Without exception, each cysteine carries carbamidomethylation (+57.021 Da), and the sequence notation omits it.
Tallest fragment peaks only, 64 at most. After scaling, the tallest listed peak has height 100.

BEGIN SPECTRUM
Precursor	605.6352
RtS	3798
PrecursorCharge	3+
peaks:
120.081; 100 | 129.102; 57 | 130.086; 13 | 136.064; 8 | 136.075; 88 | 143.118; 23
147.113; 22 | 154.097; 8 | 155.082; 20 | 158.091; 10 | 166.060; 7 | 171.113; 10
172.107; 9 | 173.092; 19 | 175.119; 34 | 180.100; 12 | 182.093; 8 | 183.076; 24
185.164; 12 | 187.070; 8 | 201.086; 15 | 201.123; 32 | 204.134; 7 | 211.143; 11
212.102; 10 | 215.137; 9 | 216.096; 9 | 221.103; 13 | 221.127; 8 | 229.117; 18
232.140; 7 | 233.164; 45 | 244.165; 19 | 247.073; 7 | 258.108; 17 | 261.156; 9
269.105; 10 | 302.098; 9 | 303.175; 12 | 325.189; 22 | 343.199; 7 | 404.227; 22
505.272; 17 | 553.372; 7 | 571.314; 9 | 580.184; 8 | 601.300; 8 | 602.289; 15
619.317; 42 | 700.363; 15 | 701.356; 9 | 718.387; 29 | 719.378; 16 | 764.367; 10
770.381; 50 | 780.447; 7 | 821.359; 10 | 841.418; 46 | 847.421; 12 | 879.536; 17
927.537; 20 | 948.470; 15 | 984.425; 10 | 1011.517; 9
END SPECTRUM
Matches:
1. IKN(deam)GEYDYIVNTTAGR	90%
Chemical formula: C79H123N21O28
Monoisotopic mass: 1813.8846 Da
Share of listed intensity explained: 28%
Source protein: Carbamoyl phosphate synthase large chain (carB, B4F2U1)
Position in protein: 1005-1020
Protein's organism: Proteus mirabilis
Neutral mass: 1813.884 Da
Ion assignments: 175.12 -> y1; 232.14 -> y2; 303.18 -> y3; 404.23 -> y4; 505.27 -> y5; 619.32 -> y6; 718.39 -> y7; 821.36 -> b7; 984.43 -> b8; 158.09 -> y1-NH3; 601.30 -> y6-H2O; 602.29 -> y6-NH3; 700.36 -> y7-H2O; 701.36 -> y7-NH3; 302.10 -> internal N(deam)GE; 136.08 -> immonium Y

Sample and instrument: The study's record names Candida albicans and Proteus mirabilis HI4320. The sample: strain: HI4320; medium: KBM cell culture medium; treatment: none (unconditioned medium); time: 5 h. The protease used was trypsin. Spectra from Q Exactive HF.